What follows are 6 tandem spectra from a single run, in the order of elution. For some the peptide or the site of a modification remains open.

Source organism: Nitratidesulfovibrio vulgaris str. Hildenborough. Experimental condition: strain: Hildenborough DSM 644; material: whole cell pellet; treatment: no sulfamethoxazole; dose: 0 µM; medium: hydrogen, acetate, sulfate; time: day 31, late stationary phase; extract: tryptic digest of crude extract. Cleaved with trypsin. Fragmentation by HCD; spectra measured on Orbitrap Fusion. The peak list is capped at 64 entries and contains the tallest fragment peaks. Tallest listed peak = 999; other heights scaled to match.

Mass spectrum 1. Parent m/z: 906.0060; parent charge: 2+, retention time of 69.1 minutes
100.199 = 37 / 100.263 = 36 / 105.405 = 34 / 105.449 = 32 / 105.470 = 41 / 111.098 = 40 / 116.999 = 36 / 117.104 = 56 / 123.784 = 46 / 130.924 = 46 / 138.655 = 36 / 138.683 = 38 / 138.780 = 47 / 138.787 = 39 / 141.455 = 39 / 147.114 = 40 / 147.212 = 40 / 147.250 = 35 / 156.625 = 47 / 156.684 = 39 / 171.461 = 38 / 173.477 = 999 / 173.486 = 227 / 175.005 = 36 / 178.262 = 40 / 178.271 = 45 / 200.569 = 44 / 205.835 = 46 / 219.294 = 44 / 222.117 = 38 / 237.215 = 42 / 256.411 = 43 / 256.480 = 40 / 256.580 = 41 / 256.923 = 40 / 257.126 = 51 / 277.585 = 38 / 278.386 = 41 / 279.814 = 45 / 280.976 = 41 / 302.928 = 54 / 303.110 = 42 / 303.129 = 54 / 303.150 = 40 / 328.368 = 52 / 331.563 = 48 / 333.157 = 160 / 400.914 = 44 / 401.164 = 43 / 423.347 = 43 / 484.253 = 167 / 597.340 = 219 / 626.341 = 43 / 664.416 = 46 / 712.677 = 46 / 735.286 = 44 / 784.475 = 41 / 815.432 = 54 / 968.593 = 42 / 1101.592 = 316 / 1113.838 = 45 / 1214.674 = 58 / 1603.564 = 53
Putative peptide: [Carbamidomethyl]-AAGLNIIPTSTGAAQAVAK
Estimated confidence: weak
Other possibilities: none found
Marked peaks:
100.199 = 37 (none) / 100.263 = 36 (none) / 105.405 = 34 (none) / 105.449 = 32 (none) / 105.470 = 41 (none) / 111.098 = 40 (none) / 116.999 = 36 (none) / 117.104 = 56 (none) / 123.784 = 46 (none) / 130.924 = 46 (none) / 138.655 = 36 (none) / 138.683 = 38 (none) / 138.780 = 47 (none) / 138.787 = 39 (none) / 141.455 = 39 (none) / 147.114 = 40 (y(1)) / 147.212 = 40 (none) / 147.250 = 35 (none) / 156.625 = 47 (none) / 156.684 = 39 (none) / 171.461 = 38 (none) / 173.477 = 999 (none) / 173.486 = 227 (none) / 175.005 = 36 (none) / 178.262 = 40 (none) / 178.271 = 45 (none) / 200.569 = 44 (none) / 205.835 = 46 (none) / 219.294 = 44 (none) / 222.117 = 38 (none) / 237.215 = 42 (none) / 256.411 = 43 (none) / 256.480 = 40 (none) / 256.580 = 41 (none) / 256.923 = 40 (none) / 257.126 = 51 (b(3)) / 277.585 = 38 (none) / 278.386 = 41 (none) / 279.814 = 45 (none) / 280.976 = 41 (none) / 302.928 = 54 (none) / 303.110 = 42 (none) / 303.129 = 54 (none) / 303.150 = 40 (none) / 328.368 = 52 (none) / 331.563 = 48 (none) / 333.157 = 160 (none) / 400.914 = 44 (none) / 401.164 = 43 (none) / 423.347 = 43 (none) / 484.253 = 167 (b(5)) / 597.340 = 219 (b(6)) / 626.341 = 43 (none) / 664.416 = 46 (none) / 712.677 = 46 (none) / 735.286 = 44 (none) / 784.475 = 41 (none) / 815.432 = 54 (none) / 968.593 = 42 (none) / 1101.592 = 316 (y(12)) / 1113.838 = 45 (none) / 1214.674 = 58 (y(13)) / 1603.564 = 53 (none)

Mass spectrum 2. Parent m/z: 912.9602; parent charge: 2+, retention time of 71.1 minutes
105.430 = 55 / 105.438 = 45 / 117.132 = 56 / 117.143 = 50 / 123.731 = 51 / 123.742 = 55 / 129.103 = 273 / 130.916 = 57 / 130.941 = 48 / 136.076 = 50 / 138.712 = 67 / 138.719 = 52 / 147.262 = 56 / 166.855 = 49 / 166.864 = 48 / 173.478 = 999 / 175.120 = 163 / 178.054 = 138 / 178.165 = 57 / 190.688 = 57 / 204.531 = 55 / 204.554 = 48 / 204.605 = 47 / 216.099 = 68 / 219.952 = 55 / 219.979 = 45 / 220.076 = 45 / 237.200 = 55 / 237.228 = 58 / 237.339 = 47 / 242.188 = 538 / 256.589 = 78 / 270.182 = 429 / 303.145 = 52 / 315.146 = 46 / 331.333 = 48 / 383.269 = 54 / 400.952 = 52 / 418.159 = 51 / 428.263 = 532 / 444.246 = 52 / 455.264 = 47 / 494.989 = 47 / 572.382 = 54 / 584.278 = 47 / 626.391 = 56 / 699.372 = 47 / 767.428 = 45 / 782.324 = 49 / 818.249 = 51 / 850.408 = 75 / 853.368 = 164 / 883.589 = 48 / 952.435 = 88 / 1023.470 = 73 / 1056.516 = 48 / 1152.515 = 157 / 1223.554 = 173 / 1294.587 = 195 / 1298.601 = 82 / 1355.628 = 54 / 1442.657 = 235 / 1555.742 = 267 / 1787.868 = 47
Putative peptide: [Carbamidomethyl]-VLISGGDYIYSGDPVGR
Estimated confidence: moderate
Other possibilities: none found
Marked peaks:
105.430 = 55 (none) / 105.438 = 45 (none) / 117.132 = 56 (none) / 117.143 = 50 (none) / 123.731 = 51 (none) / 123.742 = 55 (none) / 129.103 = 273 (a(1)) / 130.916 = 57 (none) / 130.941 = 48 (none) / 136.076 = 50 (immonium Y) / 138.712 = 67 (none) / 138.719 = 52 (none) / 147.262 = 56 (none) / 166.855 = 49 (none) / 166.864 = 48 (none) / 173.478 = 999 (none) / 175.120 = 163 (y(1)) / 178.054 = 138 (none) / 178.165 = 57 (none) / 190.688 = 57 (none) / 204.531 = 55 (none) / 204.554 = 48 (none) / 204.605 = 47 (none) / 216.099 = 68 (none) / 219.952 = 55 (none) / 219.979 = 45 (none) / 220.076 = 45 (none) / 237.200 = 55 (none) / 237.228 = 58 (none) / 237.339 = 47 (none) / 242.188 = 538 (a(2)) / 256.589 = 78 (none) / 270.182 = 429 (b(2)) / 303.145 = 52 (none) / 315.146 = 46 (none) / 331.333 = 48 (none) / 383.269 = 54 (b(3)) / 400.952 = 52 (none) / 418.159 = 51 (none) / 428.263 = 532 (y(4)) / 444.246 = 52 (none) / 455.264 = 47 (none) / 494.989 = 47 (none) / 572.382 = 54 (none) / 584.278 = 47 (none) / 626.391 = 56 (none) / 699.372 = 47 (b(7)) / 767.428 = 45 (none) / 782.324 = 49 (none) / 818.249 = 51 (none) / 850.408 = 75 (y(8)) / 853.368 = 164 (none) / 883.589 = 48 (none) / 952.435 = 88 (none) / 1023.470 = 73 (none) / 1056.516 = 48 (none) / 1152.515 = 157 (none) / 1223.554 = 173 (none) / 1294.587 = 195 (none) / 1298.601 = 82 (y(12)) / 1355.628 = 54 (y(13)) / 1442.657 = 235 (y(14)) / 1555.742 = 267 (y(15)) / 1787.868 = 47 (none)

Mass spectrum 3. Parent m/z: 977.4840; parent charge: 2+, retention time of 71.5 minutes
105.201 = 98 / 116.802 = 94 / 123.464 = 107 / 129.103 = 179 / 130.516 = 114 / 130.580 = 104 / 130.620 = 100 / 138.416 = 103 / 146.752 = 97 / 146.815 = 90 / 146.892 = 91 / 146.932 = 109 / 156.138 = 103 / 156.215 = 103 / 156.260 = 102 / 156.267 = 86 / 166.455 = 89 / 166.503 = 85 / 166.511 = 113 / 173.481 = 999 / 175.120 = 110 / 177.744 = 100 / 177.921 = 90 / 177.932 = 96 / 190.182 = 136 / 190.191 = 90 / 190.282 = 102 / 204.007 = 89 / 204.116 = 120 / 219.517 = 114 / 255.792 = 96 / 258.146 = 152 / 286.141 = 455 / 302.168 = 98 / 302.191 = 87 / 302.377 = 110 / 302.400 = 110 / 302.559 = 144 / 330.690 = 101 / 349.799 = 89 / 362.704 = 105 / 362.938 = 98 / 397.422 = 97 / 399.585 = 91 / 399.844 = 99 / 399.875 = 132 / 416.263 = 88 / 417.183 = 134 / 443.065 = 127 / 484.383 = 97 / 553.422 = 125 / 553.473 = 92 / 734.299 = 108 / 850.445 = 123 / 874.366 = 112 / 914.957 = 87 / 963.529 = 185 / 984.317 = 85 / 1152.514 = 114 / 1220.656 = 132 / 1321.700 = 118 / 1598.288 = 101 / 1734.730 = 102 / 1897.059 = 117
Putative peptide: [Carbamidomethyl]-VEMSETGTVLYVGDGIAR
Estimated confidence: weak
Other possibilities: none found
Marked peaks:
105.201 = 98 (none) / 116.802 = 94 (none) / 123.464 = 107 (none) / 129.103 = 179 (a(1)) / 130.516 = 114 (none) / 130.580 = 104 (none) / 130.620 = 100 (none) / 138.416 = 103 (none) / 146.752 = 97 (none) / 146.815 = 90 (none) / 146.892 = 91 (none) / 146.932 = 109 (none) / 156.138 = 103 (none) / 156.215 = 103 (none) / 156.260 = 102 (none) / 156.267 = 86 (none) / 166.455 = 89 (none) / 166.503 = 85 (none) / 166.511 = 113 (none) / 173.481 = 999 (none) / 175.120 = 110 (y(1)) / 177.744 = 100 (none) / 177.921 = 90 (none) / 177.932 = 96 (none) / 190.182 = 136 (none) / 190.191 = 90 (none) / 190.282 = 102 (none) / 204.007 = 89 (none) / 204.116 = 120 (none) / 219.517 = 114 (none) / 255.792 = 96 (none) / 258.146 = 152 (a(2)) / 286.141 = 455 (b(2)) / 302.168 = 98 (none) / 302.191 = 87 (none) / 302.377 = 110 (none) / 302.400 = 110 (none) / 302.559 = 144 (none) / 330.690 = 101 (none) / 349.799 = 89 (none) / 362.704 = 105 (none) / 362.938 = 98 (none) / 397.422 = 97 (none) / 399.585 = 91 (none) / 399.844 = 99 (none) / 399.875 = 132 (none) / 416.263 = 88 (y(4)) / 417.183 = 134 (b(3)) / 443.065 = 127 (none) / 484.383 = 97 (none) / 553.422 = 125 (none) / 553.473 = 92 (none) / 734.299 = 108 (b(6)) / 850.445 = 123 (y(8)) / 874.366 = 112 (b(8)-18) / 914.957 = 87 (none) / 963.529 = 185 (y(9)) / 984.317 = 85 (none) / 1152.514 = 114 (none) / 1220.656 = 132 (y(12)) / 1321.700 = 118 (y(13)) / 1598.288 = 101 (none) / 1734.730 = 102 (none) / 1897.059 = 117 (none)

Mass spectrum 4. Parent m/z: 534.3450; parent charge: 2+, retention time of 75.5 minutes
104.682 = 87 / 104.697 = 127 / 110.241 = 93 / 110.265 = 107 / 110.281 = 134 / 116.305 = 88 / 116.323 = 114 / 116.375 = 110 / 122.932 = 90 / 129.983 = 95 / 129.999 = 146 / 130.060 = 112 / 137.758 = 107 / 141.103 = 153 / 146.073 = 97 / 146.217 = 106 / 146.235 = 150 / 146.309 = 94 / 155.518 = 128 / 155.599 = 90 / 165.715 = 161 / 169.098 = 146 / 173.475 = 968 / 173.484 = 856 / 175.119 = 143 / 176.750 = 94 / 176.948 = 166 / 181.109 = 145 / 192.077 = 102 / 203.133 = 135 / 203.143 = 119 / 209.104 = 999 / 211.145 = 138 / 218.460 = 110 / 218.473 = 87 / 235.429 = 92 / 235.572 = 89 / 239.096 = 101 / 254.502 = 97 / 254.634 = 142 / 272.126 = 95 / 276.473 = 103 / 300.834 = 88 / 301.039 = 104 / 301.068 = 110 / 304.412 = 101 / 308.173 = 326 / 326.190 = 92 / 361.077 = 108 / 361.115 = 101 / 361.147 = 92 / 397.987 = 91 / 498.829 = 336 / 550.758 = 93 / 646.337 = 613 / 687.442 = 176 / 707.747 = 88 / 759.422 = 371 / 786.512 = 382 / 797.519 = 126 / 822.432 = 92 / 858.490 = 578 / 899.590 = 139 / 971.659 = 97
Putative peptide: APLVNIVLTK
Estimated confidence: moderate
Other possibilities: none found
Marked peaks:
104.682 = 87 (none) / 104.697 = 127 (none) / 110.241 = 93 (none) / 110.265 = 107 (none) / 110.281 = 134 (none) / 116.305 = 88 (none) / 116.323 = 114 (none) / 116.375 = 110 (none) / 122.932 = 90 (none) / 129.983 = 95 (none) / 129.999 = 146 (none) / 130.060 = 112 (none) / 137.758 = 107 (none) / 141.103 = 153 (a(2)) / 146.073 = 97 (none) / 146.217 = 106 (none) / 146.235 = 150 (none) / 146.309 = 94 (none) / 155.518 = 128 (none) / 155.599 = 90 (none) / 165.715 = 161 (none) / 169.098 = 146 (b(2)) / 173.475 = 968 (none) / 173.484 = 856 (none) / 175.119 = 143 (none) / 176.750 = 94 (none) / 176.948 = 166 (none) / 181.109 = 145 (none) / 192.077 = 102 (none) / 203.133 = 135 (none) / 203.143 = 119 (none) / 209.104 = 999 (none) / 211.145 = 138 (none) / 218.460 = 110 (none) / 218.473 = 87 (none) / 235.429 = 92 (none) / 235.572 = 89 (none) / 239.096 = 101 (none) / 254.502 = 97 (none) / 254.634 = 142 (none) / 272.126 = 95 (none) / 276.473 = 103 (none) / 300.834 = 88 (none) / 301.039 = 104 (none) / 301.068 = 110 (none) / 304.412 = 101 (none) / 308.173 = 326 (none) / 326.190 = 92 (none) / 361.077 = 108 (none) / 361.115 = 101 (none) / 361.147 = 92 (none) / 397.987 = 91 (none) / 498.829 = 336 (y(9)^2) / 550.758 = 93 (none) / 646.337 = 613 (none) / 687.442 = 176 (y(6)) / 707.747 = 88 (none) / 759.422 = 371 (none) / 786.512 = 382 (y(7)) / 797.519 = 126 (none) / 822.432 = 92 (none) / 858.490 = 578 (none) / 899.590 = 139 (y(8)) / 971.659 = 97 (none)

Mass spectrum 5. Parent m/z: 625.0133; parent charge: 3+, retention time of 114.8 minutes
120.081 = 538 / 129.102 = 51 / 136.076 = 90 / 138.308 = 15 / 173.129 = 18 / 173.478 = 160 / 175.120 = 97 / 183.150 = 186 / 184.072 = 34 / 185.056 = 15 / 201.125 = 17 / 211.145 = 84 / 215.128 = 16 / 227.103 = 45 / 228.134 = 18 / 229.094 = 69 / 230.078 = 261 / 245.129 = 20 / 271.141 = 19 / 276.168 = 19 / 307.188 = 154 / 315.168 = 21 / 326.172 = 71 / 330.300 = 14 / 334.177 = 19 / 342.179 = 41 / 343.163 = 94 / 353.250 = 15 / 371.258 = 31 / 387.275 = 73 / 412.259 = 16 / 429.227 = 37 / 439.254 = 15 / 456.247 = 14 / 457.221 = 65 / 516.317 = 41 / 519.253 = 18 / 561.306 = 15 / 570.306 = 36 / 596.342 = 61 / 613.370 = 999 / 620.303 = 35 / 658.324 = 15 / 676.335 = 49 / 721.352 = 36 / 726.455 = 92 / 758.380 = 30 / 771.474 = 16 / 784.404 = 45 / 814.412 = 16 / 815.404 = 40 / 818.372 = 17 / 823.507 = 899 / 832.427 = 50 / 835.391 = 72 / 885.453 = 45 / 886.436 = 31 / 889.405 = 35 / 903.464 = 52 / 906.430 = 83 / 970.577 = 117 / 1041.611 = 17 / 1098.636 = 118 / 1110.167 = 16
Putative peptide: NN[Deamidated]ILGYVGAFPIPEVIR
Estimated confidence: weak
Other possibilities: N[Deamidated]NILGYVGAFPIPEVIR [weak]
The site of the modification is ambiguous.
Marked peaks under the best match:
120.081 = 538 (immonium F) / 129.102 = 51 (none) / 136.076 = 90 (immonium Y) / 138.308 = 15 (none) / 173.129 = 18 (none) / 173.478 = 160 (none) / 175.120 = 97 (y(1)) / 183.150 = 186 (int. PI-28) / 184.072 = 34 (none) / 185.056 = 15 (none) / 201.125 = 17 (none) / 211.145 = 84 (int. PI) / 215.128 = 16 (none) / 227.103 = 45 (int. PE) / 228.134 = 18 (int. VGA) / 229.094 = 69 (none) / 230.078 = 261 (b(2)) / 245.129 = 20 (int. FP) / 271.141 = 19 (none) / 276.168 = 19 (none) / 307.188 = 154 (y(5)^2) / 315.168 = 21 (a(3)) / 326.172 = 71 (int. PEV) / 330.300 = 14 (none) / 334.177 = 19 (int. LGY) / 342.179 = 41 (none) / 343.163 = 94 (b(3)) / 353.250 = 15 (none) / 371.258 = 31 (none) / 387.275 = 73 (y(3)) / 412.259 = 16 (y(7)^2) / 429.227 = 37 (none) / 439.254 = 15 (int. IPEV) / 456.247 = 14 (b(4)) / 457.221 = 65 (none) / 516.317 = 41 (y(4)) / 519.253 = 18 (none) / 561.306 = 15 (none) / 570.306 = 36 (none) / 596.342 = 61 (y(5)-17) / 613.370 = 999 (y(5)) / 620.303 = 35 (none) / 658.324 = 15 (b(6)-18) / 676.335 = 49 (b(6)) / 721.352 = 36 (none) / 726.455 = 92 (y(6)) / 758.380 = 30 (b(7)-17) / 771.474 = 16 (none) / 784.404 = 45 (none) / 814.412 = 16 (b(8)-18) / 815.404 = 40 (b(8)-17) / 818.372 = 17 (none) / 823.507 = 899 (y(7)) / 832.427 = 50 (b(8)) / 835.391 = 72 (none) / 885.453 = 45 (b(9)-18) / 886.436 = 31 (b(9)-17) / 889.405 = 35 (none) / 903.464 = 52 (b(9)) / 906.430 = 83 (none) / 970.577 = 117 (y(8)) / 1041.611 = 17 (y(9)) / 1098.636 = 118 (y(10)) / 1110.167 = 16 (none)

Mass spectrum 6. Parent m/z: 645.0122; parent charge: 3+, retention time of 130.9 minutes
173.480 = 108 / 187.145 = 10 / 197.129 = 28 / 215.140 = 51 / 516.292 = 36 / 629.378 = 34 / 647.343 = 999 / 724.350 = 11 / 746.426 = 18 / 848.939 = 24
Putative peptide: none found